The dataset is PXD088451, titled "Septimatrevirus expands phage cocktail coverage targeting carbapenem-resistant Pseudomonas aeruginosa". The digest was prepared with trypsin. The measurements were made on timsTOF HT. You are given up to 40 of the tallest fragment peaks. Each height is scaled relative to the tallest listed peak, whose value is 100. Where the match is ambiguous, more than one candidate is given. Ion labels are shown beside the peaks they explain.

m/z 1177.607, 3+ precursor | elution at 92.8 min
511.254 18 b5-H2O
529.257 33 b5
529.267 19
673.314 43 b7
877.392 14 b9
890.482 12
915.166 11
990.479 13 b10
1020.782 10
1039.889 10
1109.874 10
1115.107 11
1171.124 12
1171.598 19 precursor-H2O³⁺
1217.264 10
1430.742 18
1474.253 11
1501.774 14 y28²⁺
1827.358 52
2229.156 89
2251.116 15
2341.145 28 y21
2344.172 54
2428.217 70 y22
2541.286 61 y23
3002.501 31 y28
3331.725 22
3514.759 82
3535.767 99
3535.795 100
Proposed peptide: EAQSLGSGFIISNDGYILTNNHVVADADEILVR (confidence 60%); else anything else (confidence 40%)
Measured neutral mass: 3529.799 Da